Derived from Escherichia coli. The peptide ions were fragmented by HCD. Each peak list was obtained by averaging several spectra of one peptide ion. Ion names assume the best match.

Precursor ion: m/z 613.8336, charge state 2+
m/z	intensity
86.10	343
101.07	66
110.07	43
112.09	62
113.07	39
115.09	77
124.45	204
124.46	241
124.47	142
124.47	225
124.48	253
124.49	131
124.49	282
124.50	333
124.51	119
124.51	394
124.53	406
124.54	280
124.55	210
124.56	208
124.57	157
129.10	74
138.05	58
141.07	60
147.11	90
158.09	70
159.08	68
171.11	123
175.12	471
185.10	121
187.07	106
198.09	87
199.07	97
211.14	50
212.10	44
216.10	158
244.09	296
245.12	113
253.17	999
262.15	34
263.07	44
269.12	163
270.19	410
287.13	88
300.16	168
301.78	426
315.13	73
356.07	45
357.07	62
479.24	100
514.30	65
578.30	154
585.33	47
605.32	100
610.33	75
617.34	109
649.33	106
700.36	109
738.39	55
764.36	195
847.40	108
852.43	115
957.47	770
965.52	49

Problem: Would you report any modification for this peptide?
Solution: None.

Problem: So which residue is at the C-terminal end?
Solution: Arginine, written R.

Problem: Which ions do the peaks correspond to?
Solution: y1 +R = 175.12, y2 +S = 262.15, y5 +QNL = 617.34, y8 +PNE = 957.47, y8 2+ = 479.24, b2 +IR = 270.19, b5 +PNE = 610.33, b6 +Q = 738.39, b7 +N = 852.43, b8 +L = 965.52, y1-NH3 = 158.09, y2-NH3 = 245.12, b2-NH3 = 253.17, prec-NH3 2+ = 605.32, L/I immonium = 86.10, Q immonium = 101.07, R-NH3 immonium = 112.09

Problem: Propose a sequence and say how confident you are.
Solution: IRPNEQNLSR (confidence 0.99)

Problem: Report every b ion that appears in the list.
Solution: b2, b5, b6, b7 and b8.

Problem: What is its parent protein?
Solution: Uncharacterized protein YahJ (yahJ, P77554), residues 388 to 397.

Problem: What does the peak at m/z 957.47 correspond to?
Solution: Ion: y8. m/z: 957.47. Corresponds to the last 8 residues (PNEQNLSR), charge 1+.

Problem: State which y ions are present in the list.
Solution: y1, y2, y5 and y8.